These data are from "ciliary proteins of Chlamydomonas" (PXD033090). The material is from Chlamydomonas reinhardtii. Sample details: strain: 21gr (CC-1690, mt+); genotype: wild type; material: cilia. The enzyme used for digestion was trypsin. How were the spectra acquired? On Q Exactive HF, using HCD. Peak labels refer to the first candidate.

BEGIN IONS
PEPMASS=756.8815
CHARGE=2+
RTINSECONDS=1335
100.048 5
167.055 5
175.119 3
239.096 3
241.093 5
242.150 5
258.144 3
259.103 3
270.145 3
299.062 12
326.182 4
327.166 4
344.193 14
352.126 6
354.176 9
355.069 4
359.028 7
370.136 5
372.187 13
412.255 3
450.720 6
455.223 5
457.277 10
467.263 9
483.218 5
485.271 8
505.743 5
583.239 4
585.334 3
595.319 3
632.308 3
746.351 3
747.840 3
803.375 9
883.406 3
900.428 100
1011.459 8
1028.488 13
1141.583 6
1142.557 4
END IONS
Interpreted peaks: y1+ = 175.119, y8+ = 632.308, y10+ = 746.351, y11+ = 803.375, y12+ = 900.428, y12++ = 450.720, y13+ = 1028.488, b4+ = 259.103, b5+ = 372.187, b6+ = 485.271, y12-NH3+ = 883.406, y13-NH3+ = 1011.459, y13-H2O++ = 505.743, b4-H2O+ = 241.093, b5-H2O+ = 354.176, b6-H2O+ = 467.263, b7-H2O+ = 595.319, a5+ = 344.193, a6+ = 457.277, int LQ = 242.150, int SGL = 258.144, int GLLQ = 412.255
Ranking:
1. GGSGLLQPGGGGGGGATGR | high
Formula: C60H101N23O23
Precursor error: +2.9 ppm
Backbone bonds with an ion: 8 of 18
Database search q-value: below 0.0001
Protein match: Uncharacterized protein (CHLRE_08g372350v5, A8JEU9)
Residues: 124-142
Taxon: Chlamydomonas reinhardtii
Neutral mass: 1511.748 Da
Order taken from the database: G1-G4, G12-G18